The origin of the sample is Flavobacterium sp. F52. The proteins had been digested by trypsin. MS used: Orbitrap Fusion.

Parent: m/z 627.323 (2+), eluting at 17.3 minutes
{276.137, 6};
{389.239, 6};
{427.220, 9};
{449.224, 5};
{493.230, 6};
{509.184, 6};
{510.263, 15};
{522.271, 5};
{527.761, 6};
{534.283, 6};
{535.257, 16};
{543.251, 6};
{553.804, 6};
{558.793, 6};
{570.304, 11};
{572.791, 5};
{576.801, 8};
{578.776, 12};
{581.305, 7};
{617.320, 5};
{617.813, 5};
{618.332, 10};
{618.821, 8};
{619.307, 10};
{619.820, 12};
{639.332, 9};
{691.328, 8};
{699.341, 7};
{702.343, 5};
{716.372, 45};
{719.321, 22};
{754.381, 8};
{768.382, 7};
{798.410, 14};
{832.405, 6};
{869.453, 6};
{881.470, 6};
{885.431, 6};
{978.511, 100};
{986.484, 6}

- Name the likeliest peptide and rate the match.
  M[+15.9949]KPIESYEIK
Reliability: very high, 99%
Close rivals: none found

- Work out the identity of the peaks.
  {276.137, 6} [b2];
{389.239, 6} [y3];
{427.220, 9} [int(PIES)];
{449.224, 5} [none];
{493.230, 6} [int(IESY)];
{509.184, 6} [int(ESYE)];
{510.263, 15} [none];
{522.271, 5} [none];
{527.761, 6} [none];
{534.283, 6} [y4-H2O];
{535.257, 16} [none];
{543.251, 6} [none];
{553.804, 6} [y9++];
{558.793, 6} [none];
{570.304, 11} [none];
{572.791, 5} [none];
{576.801, 8} [none];
{578.776, 12} [none];
{581.305, 7} [none];
{617.320, 5} [none];
{617.813, 5} [none];
{618.332, 10} [p-H2O++];
{618.821, 8} [p-NH3++];
{619.307, 10} [none];
{619.820, 12} [none];
{639.332, 9} [y5];
{691.328, 8} [none];
{699.341, 7} [none];
{702.343, 5} [b6];
{716.372, 45} [none];
{719.321, 22} [int(PIESYE)];
{754.381, 8} [none];
{768.382, 7} [y6];
{798.410, 14} [none];
{832.405, 6} [none];
{869.453, 6} [none];
{881.470, 6} [y7];
{885.431, 6} [none];
{978.511, 100} [y8];
{986.484, 6} [none]

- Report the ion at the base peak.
  Ion y8 is the peak at m/z 978.511: the last 8 residues (PIESYEIK), charge 1+.